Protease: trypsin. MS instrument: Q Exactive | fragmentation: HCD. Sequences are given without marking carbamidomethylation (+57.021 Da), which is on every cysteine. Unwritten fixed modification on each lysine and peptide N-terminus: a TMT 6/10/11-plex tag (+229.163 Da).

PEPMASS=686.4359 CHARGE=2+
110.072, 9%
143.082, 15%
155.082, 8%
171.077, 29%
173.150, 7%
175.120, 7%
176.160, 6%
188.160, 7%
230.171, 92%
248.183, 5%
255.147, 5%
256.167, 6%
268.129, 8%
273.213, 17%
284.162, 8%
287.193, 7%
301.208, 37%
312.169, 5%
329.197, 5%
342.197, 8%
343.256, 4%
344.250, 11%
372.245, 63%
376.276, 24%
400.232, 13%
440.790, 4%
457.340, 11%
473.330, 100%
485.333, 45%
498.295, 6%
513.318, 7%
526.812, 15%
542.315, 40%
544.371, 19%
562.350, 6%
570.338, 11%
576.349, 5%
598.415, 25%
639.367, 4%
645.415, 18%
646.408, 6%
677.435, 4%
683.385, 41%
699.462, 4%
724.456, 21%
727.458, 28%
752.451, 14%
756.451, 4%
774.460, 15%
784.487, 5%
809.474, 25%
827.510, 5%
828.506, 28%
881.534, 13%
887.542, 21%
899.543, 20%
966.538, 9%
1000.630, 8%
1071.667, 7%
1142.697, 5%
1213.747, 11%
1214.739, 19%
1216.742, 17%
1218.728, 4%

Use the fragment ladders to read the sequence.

The precursor's neutral mass is 1370.857 Da, given m/z 686.4359 and charge 2+.

From the C-terminus, the y series, with water plus one proton (19.018) as its origin:
y1 376.276: +357.258 = K(+229.16)
y2 473.330: +97.054 = P
y3 544.371: +71.041 = A
y4 645.415: +101.044 = T
y5 774.460: +129.045 = E
y6 887.542: +113.082 = L/I
y7 1000.630: +113.088 = L/I
y8 1071.667: +71.037 = A
Mass difference, last y ion to MH+: 300.20 = A with the terminal +229.16

b ions in order from the N-terminus, measured from a proton (1.007):
b1 301.208: +300.201 = A with the terminal +229.16
b2 372.245: +71.037 = A
b3 485.333: +113.088 = L/I
b4 598.415: +113.082 = L/I
b5 727.458: +129.043 = E
b6 828.506: +101.048 = T
b7 899.543: +71.037 = A
From the last b ion up to MH+ less water: 454.31 = a gap, perhaps K(+229.16) + P

The matched peptide reads AAILETAPK and has a calculated mass of 1370.854 Da. Caveat: nothing in these steps tells L from I.

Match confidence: firm, 99%
Peak annotations:
| m/z | ion |
|---|---|
| 473.330 | y2 |
| 230.171 | cleaved tag |
| 372.245 | b2 |
| 485.333 | b3 |
| 301.208 | b1 |
| 727.458 | b5 |
| 828.506 | b6 |
| 598.415 | b4 |
| 376.276 | y1 |
| 887.542 | y6 |
| 899.543 | b7 |
| 544.371 | y3 |
| 645.415 | y4 |
| 273.213 | a1 |
| 774.460 | y5 |
| 881.534 | b7-H2O |
| 344.250 | a2 |
| 457.340 | a3 |
| 1000.630 | y7 |
| 1071.667 | y8 |
| 677.435 | p-H2O²⁺ |
| 699.462 | a5 |
| 756.451 | y5-H2O |